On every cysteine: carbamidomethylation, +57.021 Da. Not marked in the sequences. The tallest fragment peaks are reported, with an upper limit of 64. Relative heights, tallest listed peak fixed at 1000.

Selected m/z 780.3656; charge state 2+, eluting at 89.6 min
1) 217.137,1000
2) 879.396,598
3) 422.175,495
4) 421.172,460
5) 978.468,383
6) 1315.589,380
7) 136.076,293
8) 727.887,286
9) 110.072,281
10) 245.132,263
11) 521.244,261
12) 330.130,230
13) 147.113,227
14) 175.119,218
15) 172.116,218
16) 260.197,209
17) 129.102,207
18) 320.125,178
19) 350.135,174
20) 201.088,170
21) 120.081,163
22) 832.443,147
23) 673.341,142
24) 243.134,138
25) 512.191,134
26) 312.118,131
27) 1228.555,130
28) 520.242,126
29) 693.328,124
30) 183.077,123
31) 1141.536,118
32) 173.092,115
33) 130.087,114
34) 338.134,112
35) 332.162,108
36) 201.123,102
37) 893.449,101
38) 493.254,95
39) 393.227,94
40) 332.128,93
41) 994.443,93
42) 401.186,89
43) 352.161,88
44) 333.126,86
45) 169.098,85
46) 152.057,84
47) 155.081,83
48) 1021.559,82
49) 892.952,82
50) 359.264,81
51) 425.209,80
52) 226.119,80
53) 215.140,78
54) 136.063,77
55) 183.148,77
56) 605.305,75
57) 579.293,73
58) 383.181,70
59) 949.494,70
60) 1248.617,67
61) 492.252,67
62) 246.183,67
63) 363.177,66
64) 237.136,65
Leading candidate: MISSYVGENGEFAR
How sure: 99%
Modified residues: none
Elemental formula: C67H102N18O23S
Mass error: +5.2 ppm
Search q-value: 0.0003
Source protein: Probable succinyl-CoA:3-ketoacid coenzyme A transferase, mitochondrial (C05C10.3, Q09450)
Position in protein: 108-121
Protein's organism: Caenorhabditis elegans
Matched peaks: y1 at 175.119 | y3 at 393.227 | y5 at 579.293 | y6 at 693.328 | y8 at 879.396 | y9 at 978.468 | y10 at 1141.536 | y11 at 1228.555 | y12 at 1315.589 | b2 at 245.132 | b3 at 332.162 | b4-H2O at 401.186 | a2 at 217.137 | int. SSY-H2O at 320.125 | int. SSY at 338.134 | imm F at 120.081 | imm Y at 136.076

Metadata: Organisms in this study: Caenorhabditis elegans and Homo sapiens. Proteins were subjected to digestion with trypsin. These are HCD spectra acquired on Q Exactive HF.